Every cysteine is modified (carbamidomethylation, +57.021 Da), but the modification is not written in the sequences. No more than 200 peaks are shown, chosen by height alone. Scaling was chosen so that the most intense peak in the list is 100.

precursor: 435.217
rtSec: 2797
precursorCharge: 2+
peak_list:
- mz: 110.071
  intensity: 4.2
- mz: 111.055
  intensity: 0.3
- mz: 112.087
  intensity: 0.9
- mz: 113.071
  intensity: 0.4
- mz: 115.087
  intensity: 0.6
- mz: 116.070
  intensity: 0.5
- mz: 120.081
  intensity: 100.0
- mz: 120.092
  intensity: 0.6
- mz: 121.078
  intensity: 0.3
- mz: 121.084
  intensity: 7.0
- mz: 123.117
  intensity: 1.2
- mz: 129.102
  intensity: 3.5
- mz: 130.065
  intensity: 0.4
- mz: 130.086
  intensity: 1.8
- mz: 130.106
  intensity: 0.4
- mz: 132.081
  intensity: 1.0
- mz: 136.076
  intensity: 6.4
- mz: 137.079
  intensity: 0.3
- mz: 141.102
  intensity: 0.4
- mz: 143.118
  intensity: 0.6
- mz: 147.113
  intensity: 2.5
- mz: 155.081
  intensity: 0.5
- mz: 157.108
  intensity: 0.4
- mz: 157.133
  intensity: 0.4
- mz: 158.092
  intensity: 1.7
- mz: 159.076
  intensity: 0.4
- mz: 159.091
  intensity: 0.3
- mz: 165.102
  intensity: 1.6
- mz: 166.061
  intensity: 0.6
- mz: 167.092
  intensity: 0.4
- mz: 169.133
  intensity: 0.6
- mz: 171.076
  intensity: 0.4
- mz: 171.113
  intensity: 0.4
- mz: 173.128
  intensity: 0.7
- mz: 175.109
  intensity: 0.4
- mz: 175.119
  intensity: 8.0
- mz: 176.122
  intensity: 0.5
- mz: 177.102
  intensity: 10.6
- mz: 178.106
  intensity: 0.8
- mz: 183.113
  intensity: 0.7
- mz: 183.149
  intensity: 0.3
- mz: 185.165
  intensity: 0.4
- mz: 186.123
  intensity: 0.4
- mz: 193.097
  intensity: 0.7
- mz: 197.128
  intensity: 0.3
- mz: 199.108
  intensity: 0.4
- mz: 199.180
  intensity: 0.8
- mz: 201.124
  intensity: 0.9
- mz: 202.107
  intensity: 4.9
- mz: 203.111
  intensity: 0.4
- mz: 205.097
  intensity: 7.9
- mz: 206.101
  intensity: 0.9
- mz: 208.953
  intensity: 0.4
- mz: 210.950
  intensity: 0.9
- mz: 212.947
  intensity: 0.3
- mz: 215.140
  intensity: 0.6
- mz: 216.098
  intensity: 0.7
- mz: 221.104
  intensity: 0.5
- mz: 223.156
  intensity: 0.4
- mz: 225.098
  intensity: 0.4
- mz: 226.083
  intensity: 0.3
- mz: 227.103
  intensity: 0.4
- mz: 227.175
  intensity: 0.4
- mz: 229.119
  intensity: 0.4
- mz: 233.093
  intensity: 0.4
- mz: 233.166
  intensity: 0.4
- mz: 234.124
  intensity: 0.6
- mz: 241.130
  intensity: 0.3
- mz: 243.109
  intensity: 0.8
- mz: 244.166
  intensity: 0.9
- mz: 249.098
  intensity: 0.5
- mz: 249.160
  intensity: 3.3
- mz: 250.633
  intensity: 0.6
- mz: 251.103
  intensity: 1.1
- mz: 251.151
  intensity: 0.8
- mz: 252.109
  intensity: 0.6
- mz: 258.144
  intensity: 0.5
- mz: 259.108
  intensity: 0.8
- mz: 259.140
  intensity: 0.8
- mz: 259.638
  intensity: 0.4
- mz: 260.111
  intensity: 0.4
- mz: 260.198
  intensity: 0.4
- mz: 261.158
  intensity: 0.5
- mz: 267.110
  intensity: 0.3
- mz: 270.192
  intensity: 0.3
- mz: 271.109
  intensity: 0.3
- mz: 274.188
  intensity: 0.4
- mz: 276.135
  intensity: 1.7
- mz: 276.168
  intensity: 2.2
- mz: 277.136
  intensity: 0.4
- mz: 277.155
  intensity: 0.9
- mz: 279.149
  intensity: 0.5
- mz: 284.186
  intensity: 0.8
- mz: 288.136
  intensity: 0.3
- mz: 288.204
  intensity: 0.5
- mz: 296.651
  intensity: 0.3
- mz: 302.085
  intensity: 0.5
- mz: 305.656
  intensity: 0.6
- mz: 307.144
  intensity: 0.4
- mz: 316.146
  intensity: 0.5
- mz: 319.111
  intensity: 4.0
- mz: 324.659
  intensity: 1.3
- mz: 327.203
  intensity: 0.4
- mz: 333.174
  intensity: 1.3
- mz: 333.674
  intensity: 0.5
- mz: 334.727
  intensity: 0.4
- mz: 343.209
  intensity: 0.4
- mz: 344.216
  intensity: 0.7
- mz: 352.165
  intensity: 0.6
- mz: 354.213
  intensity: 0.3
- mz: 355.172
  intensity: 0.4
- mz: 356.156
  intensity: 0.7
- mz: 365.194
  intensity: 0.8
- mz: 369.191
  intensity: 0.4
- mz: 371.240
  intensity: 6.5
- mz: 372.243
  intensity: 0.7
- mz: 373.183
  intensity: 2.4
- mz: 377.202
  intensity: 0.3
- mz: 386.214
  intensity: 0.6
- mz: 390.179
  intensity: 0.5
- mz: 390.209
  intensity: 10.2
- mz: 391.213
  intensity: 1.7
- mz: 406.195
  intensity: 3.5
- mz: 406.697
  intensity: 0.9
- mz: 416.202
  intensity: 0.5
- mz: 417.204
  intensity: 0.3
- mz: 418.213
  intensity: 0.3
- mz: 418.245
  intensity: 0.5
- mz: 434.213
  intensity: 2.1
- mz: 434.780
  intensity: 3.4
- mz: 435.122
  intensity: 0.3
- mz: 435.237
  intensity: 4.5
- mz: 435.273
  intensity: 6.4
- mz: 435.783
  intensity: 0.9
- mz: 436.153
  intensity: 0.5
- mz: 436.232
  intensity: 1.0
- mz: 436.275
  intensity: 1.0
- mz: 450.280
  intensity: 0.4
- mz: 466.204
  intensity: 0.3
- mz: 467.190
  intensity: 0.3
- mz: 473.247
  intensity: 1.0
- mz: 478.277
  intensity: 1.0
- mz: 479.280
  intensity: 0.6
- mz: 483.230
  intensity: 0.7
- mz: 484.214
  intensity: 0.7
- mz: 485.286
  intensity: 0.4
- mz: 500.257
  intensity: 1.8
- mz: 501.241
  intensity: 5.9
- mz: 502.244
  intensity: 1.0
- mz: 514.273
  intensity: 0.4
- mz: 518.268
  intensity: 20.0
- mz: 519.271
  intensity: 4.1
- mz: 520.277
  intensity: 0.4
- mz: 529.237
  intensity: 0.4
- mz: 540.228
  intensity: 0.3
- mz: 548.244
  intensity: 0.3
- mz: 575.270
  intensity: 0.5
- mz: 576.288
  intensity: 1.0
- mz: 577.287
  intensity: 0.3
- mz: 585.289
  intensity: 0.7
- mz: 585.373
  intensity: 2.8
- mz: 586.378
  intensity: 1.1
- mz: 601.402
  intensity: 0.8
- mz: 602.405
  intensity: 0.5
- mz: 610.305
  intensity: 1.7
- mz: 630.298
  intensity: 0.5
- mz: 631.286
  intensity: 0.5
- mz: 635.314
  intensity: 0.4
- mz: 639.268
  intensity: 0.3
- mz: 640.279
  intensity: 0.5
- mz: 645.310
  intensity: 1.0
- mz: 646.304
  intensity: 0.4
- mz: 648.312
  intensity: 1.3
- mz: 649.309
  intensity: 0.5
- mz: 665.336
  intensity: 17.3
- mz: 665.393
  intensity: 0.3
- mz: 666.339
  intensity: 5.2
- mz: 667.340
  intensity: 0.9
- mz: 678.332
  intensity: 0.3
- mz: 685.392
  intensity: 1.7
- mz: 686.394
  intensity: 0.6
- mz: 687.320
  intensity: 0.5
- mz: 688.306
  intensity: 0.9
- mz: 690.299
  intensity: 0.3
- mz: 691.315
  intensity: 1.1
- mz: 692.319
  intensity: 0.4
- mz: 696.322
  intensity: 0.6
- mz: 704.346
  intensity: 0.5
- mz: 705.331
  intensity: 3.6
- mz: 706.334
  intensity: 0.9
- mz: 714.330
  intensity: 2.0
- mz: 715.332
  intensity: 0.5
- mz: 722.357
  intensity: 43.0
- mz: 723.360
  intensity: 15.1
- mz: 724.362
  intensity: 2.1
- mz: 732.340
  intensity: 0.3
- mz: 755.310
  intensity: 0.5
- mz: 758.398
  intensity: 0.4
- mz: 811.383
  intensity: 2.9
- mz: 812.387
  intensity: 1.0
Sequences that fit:
1. FGFQNTR (99%)
Modified residues: none | Elemental formula: C39H56N12O11 | Calculated monoisotopic mass: 868.4192 Da | Backbone bonds with an ion: 6 of 6 | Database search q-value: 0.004 | Protein match: DUF1015 family protein (GQ588_01345, A0A857DFU2) | Protein positions: 197-203 | Taxon: Dehalobacter restrictus | Neutral mass: 868.419 Da | Specificity: one end was not made by the enzyme
Fragment annotation: 175.12 y1 +R, 276.17 y2 +T, 390.21 y3 +N, 518.27 y4 +Q, 259.64 y4(2+), 665.34 y5 +F, 333.17 y5(2+), 722.36 y6 +G, 205.10 b2 +FG, 352.17 b3 +F, 157.11 y1-H2O, 158.09 y1-NH3, 259.14 y2-NH3, 373.18 y3-NH3, 500.26 y4-H2O, 501.24 y4-NH3, 250.63 y4-H2O(2+), 648.31 y5-NH3, 324.66 y5-NH3(2+), 704.35 y6-H2O, 705.33 y6-NH3, 177.10 a2, 216.10 internal NT, 243.11 internal QN, 276.14 internal FQ, 390.18 internal FQN, 112.09 immonium R-NH3, 120.08 immonium F, 121.08 immonium F iso1, 176.12 y1 iso1, 178.11 a2 iso1, 206.10 b2 iso1, 277.14 internal FQ iso1, 333.67 y5(2+) iso1, 391.21 y3 iso1, 502.24 y4-NH3 iso1, 519.27 y4 iso1, 520.28 y4 iso2, 649.31 y5-NH3 iso1, 666.34 y5 iso1, 667.34 y5 iso2, 706.33 y6-NH3 iso1, 723.36 y6 iso1, 724.36 y6 iso2

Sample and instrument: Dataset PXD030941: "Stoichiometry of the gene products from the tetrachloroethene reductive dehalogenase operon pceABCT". The sample was obtained from Dehalobacter restrictus. Digestion of the proteins employed trypsin. The spectra come from Orbitrap Exploris 480, and fragmentation was by HCD.